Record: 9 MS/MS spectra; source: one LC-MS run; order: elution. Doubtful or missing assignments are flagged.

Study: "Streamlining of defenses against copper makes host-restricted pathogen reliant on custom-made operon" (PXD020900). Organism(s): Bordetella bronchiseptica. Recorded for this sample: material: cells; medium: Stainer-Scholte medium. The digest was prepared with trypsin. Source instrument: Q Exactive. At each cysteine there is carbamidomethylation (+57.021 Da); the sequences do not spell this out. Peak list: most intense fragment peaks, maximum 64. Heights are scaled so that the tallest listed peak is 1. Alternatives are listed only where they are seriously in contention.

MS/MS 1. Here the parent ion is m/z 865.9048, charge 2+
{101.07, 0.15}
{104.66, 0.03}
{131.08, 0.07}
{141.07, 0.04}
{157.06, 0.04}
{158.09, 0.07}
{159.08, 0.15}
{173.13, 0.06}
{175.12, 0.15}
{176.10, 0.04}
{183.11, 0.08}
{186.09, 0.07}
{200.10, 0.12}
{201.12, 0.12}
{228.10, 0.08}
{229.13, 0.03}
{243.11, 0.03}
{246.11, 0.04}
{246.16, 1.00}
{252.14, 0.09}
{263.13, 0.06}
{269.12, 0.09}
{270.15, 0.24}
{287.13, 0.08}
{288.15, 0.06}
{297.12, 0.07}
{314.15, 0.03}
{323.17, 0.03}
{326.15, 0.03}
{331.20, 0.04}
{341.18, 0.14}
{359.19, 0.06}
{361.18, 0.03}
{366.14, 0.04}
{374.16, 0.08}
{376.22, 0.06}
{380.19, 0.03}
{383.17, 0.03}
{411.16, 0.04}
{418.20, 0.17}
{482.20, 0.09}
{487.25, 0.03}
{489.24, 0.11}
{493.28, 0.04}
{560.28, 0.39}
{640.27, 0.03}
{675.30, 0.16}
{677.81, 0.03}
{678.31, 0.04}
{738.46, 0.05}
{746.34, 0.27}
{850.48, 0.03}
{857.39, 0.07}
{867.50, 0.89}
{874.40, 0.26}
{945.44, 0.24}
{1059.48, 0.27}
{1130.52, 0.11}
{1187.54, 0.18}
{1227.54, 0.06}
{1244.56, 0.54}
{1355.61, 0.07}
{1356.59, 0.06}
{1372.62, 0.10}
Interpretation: LSSAQGGANAQADAAGDAR
Certainty: 99%
Modifications: none; Source protein: FimV N-terminal domain protein (fimV, A0ABR4RDB2); Position in protein: 334-352
Explained peaks:
ion	m/z
y1	175.12
y2	246.16
y3	361.18
y4	418.20
y5	489.24
y6	560.28
y7	675.30
y8	746.34
y9	874.40
y10	945.44
y11	1059.48
y12	1130.52
y13	1187.54
y14	1244.56
y15	1372.62
b2	201.12
b3	288.15
b4	359.19
b5	487.25
y1-17	158.09
y2-17	229.13
y14-17	1227.54
y15-18^2+	677.81
y15-17^2+	678.31
b2-18	183.11
b3-18	270.15
b4-18	341.18
a2	173.13
a4	331.20
p-17^2+	857.39
int. SA-28	131.08
int. SA-18	141.07
int. SA	159.08
int. QG	186.09
int. AQ	200.10
int. QGG	243.11
int. SAQ-18	269.12
int. SAQ	287.13
int. NAQ	314.15
int. SSAQ	374.16
immonium Q	101.07

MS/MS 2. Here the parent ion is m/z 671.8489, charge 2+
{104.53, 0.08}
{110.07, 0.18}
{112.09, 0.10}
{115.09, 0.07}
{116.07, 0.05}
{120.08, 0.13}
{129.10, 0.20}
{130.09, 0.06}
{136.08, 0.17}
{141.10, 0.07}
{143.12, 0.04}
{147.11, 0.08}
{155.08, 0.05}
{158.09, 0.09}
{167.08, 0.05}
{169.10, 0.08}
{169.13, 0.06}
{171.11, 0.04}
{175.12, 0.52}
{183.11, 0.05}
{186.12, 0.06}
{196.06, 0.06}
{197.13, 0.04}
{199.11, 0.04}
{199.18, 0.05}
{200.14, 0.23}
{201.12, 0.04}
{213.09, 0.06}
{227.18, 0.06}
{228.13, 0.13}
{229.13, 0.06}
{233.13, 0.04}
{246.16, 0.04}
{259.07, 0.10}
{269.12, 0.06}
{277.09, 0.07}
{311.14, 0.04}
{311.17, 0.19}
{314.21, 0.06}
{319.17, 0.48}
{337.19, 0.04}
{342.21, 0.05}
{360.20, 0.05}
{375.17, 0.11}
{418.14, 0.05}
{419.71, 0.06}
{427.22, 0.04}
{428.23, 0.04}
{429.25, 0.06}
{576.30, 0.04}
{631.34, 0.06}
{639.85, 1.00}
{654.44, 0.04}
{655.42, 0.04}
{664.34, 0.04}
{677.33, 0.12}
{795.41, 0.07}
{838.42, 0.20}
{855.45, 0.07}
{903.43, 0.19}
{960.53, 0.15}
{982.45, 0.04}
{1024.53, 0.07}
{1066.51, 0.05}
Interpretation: NLM[Oxidation]IPARPDGSR
Certainty: 90%
Modifications: oxidation on M3; Source protein: Aconitate hydratase (acnA_2, A0ABR4RDX1); Position in protein: 730-741
Explained peaks:
ion	m/z
y1	175.12
y3	319.17
y8	855.45
y8^2+	428.23
b2	228.13
b3	375.17
b9	1024.53
y1-17	158.09
y8-17	838.42
y8-17^2+	419.71
b3-64	311.17
b9-64	960.53
a2	200.14
p-64^2+	639.85
immonium R-17	112.09

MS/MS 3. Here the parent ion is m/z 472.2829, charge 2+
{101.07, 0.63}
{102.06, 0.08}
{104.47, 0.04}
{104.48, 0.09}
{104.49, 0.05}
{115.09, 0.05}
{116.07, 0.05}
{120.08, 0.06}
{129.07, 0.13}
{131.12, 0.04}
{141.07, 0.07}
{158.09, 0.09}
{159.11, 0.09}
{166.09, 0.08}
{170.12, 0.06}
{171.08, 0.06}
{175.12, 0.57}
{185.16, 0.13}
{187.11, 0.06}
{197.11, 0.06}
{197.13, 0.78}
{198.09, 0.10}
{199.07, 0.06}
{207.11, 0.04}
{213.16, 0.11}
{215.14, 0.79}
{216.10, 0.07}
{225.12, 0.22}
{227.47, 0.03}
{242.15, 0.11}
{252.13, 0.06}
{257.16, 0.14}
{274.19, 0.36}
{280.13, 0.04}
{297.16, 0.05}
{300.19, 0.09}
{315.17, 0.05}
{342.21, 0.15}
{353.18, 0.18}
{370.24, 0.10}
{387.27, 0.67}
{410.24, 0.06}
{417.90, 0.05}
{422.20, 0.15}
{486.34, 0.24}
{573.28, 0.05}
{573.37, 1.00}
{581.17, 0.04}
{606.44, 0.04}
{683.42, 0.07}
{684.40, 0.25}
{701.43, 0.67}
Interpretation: ELQSVLVR
Certainty: 99%
Modifications: none; Source protein: Chaperone protein ClpB (clpB, Q7WHB6); Position in protein: 85-92
Explained peaks:
ion	m/z
y1	175.12
y2	274.19
y3	387.27
y4	486.34
y5	573.37
y6	701.43
y1-17	158.09
y2-17	257.16
y3-17	370.24
y6-18	683.42
y6-17	684.40
y6-18^2+	342.21
b2-18	225.12
b3-18	353.18
a1	102.06
a2	215.14
int. SV-28	159.11
int. VL-28	185.16
int. SV	187.11
int. QS-18	198.09
int. VL	213.16
int. QS	216.10
int. LQ	242.15
int. QSV-18	297.16
int. SVL	300.19
int. QSV	315.17
immonium Q	101.07

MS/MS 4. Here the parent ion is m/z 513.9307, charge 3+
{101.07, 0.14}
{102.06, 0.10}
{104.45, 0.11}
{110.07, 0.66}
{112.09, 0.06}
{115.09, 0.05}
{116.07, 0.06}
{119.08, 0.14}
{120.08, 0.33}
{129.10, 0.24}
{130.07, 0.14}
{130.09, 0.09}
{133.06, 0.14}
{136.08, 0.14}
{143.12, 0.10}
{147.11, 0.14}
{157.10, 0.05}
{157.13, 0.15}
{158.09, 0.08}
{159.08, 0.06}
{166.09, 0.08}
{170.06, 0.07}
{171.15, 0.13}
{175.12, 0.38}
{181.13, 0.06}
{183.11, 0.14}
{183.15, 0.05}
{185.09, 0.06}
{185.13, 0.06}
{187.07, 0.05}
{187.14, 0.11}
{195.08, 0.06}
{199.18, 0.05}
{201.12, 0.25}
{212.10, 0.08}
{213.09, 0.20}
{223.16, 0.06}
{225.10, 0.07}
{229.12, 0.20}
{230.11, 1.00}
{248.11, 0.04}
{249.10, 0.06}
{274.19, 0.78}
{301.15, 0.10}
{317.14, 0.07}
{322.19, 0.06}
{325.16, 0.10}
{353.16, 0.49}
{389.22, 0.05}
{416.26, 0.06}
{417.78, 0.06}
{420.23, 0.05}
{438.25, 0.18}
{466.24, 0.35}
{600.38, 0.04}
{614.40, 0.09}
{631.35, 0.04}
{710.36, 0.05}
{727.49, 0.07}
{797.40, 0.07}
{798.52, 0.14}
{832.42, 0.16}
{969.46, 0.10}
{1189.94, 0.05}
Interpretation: LDLTQHSQLDDVR
Certainty: 99%
Modifications: none; Source protein: 5'-nucleotidase SurE (surE, Q7WI36); Position in protein: 230-242
Explained peaks:
ion	m/z
y1	175.12
y2	274.19
y3	389.22
y7	832.42
y8	969.46
b2	229.12
y1-17	158.09
a2	201.12
int. QHS	353.16
int. HSQL	466.24
immonium Q	101.07
immonium H	110.07
immonium R-17	112.09

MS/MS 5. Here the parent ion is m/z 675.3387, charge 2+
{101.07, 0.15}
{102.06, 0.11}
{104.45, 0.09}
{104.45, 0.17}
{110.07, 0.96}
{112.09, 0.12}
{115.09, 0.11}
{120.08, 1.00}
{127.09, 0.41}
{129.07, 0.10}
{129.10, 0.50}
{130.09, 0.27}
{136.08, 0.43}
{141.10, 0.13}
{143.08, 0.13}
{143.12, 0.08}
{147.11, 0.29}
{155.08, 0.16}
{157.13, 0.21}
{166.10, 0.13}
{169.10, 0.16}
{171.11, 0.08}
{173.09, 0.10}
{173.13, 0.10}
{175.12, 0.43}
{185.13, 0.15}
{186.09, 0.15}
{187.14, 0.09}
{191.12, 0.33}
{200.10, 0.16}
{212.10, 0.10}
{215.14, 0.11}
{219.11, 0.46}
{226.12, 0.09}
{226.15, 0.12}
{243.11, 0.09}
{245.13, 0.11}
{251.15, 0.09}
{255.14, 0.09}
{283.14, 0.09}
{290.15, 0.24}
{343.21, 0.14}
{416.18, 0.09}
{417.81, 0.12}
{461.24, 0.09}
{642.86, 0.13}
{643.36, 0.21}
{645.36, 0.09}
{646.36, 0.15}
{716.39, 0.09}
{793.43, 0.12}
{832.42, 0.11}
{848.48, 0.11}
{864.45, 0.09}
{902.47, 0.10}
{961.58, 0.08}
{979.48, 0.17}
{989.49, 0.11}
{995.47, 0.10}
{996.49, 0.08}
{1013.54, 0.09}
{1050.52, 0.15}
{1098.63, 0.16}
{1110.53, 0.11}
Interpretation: FAAASDAAALENAK
Certainty: 99%
Modifications: none; Source protein: Phenylalanine--tRNA ligase alpha subunit (pheS, Q7WKR5); Position in protein: 24-37
Explained peaks:
ion	m/z
y1	147.11
y4	461.24
y6	645.36
y7	716.39
y9	902.47
y10	989.49
b2	219.11
b3	290.15
y1-18	129.10
y1-17	130.09
a2	191.12
immonium E	102.06
immonium F	120.08

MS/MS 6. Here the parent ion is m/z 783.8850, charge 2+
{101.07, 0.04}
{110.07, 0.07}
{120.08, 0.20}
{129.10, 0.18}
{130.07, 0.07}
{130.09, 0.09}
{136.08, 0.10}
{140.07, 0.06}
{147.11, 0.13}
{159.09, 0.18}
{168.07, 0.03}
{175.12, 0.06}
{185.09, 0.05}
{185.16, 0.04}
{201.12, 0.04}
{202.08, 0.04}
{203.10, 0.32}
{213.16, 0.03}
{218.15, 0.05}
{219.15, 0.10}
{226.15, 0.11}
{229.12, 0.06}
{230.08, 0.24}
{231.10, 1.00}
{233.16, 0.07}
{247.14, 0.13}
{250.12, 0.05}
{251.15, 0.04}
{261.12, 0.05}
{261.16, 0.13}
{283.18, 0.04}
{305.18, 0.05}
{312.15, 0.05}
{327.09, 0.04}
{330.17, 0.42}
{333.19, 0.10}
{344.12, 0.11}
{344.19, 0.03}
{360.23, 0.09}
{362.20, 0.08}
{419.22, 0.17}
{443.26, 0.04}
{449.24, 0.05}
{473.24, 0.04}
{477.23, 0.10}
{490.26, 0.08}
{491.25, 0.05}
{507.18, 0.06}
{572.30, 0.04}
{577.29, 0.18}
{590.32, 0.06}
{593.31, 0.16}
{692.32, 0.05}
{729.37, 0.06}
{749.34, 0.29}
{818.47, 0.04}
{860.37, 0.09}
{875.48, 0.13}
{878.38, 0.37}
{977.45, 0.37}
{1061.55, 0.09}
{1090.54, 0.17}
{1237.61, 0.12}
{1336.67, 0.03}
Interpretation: TEVFLVEGDSAGGSAK
Certainty: 99%
Modifications: none; Source protein: DNA topoisomerase 4 subunit B (parE, A0ABR4RBA3); Position in protein: 449-464
Explained peaks:
ion	m/z
y1	147.11
y2	218.15
y3	305.18
y4	362.20
y5	419.22
y6	490.26
y7	577.29
y8	692.32
y9	749.34
y10	878.38
y11	977.45
y12	1090.54
y13	1237.61
y14	1336.67
b2	231.10
b3	330.17
b4	477.23
b5	590.32
y1-18	129.10
y1-17	130.09
y2-17	201.12
y4-18	344.19
y6-17	473.24
y10-18	860.37
b3-18	312.15
b5-18	572.30
a2	203.10
a4	449.24
int. LV-28	185.16
int. GGS	202.08
int. LV	213.16
int. VF-28	219.15
int. EV	229.12
int. FL-28	233.16
int. VF	247.14
int. FL	261.16
int. VFL	360.23
immonium F	120.08

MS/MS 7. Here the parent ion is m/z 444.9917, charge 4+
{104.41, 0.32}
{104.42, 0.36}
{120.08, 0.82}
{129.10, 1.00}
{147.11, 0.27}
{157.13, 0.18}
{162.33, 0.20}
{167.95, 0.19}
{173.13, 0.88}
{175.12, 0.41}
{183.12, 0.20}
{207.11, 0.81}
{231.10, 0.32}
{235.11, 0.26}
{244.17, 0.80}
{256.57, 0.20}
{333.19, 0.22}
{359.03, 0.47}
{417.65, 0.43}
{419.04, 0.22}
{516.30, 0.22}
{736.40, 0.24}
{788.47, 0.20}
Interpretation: KHDIEIVAINDLGDPK
Certainty: 60%
Explained peaks:
ion	m/z
y1	147.11
y2	244.17
b6	736.40
y1-18	129.10

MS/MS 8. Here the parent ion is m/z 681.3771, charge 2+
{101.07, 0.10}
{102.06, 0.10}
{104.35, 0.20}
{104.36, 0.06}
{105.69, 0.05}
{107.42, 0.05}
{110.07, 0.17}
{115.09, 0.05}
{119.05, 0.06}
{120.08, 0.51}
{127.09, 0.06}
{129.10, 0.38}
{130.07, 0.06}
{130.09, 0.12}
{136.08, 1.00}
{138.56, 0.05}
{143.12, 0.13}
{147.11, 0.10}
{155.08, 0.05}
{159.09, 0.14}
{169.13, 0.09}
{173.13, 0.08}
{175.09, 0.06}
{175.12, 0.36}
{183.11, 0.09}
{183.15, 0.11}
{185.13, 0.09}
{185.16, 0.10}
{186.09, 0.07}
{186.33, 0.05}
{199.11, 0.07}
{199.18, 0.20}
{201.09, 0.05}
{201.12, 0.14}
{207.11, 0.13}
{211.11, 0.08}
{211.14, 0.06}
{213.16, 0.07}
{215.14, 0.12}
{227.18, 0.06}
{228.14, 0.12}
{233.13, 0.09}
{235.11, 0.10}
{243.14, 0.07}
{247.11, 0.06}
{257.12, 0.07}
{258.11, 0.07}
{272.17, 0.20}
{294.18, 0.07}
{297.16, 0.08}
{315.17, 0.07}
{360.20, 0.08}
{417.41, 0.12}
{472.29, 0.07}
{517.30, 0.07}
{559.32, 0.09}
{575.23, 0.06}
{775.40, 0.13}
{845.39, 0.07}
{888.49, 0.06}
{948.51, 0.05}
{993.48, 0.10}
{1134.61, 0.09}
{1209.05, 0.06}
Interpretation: LNSVFNAVLQEK
Certainty: 90%
Modifications: none; Source protein: Tripartite tricarboxylate transporter family receptor (L490_4593, A0ABR4RK83); Position in protein: 270-281
Explained peaks:
ion	m/z
y1	147.11
y4	517.30
y8	948.51
y10	1134.61
b2	228.14
b3	315.17
y1-18	129.10
y1-17	130.09
b2-17	211.11
b3-18	297.16
immonium Q	101.07
immonium E	102.06
immonium F	120.08

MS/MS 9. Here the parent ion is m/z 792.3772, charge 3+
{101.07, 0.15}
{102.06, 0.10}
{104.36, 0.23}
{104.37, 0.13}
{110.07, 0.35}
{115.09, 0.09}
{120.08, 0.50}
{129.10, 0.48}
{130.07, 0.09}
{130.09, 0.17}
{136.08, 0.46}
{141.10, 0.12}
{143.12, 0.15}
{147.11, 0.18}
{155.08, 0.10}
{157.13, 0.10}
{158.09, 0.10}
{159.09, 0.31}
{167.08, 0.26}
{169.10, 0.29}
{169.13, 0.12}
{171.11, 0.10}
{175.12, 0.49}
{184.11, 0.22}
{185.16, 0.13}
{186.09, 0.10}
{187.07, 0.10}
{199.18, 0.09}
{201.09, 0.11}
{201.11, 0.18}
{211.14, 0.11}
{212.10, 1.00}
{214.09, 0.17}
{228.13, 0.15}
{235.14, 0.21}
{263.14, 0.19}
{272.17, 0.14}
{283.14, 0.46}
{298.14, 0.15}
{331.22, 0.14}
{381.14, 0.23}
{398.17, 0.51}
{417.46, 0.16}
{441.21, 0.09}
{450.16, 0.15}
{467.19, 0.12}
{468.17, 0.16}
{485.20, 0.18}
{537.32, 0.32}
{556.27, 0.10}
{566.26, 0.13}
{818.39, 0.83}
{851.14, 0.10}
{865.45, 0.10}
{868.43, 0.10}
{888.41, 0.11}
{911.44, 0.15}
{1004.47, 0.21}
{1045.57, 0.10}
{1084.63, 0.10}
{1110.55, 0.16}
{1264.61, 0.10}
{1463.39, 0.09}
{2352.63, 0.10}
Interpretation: GVPNADSVPMPAEVFSTESERR
Certainty: 90%
Modifications: none; Source protein: Trigger factor (tig, Q7WK84); Position in protein: 328-349
Explained peaks:
ion	m/z
y1	175.12
y2	331.22
y9	1110.55
y14^2+	818.39
y16^2+	911.44
y18^2+	1004.47
y1-17	158.09
a2	129.10
int. PNA	283.14
int. PAE	298.14
int. PNAD	398.17
int. PNADS	485.20
immonium E	102.06
immonium F	120.08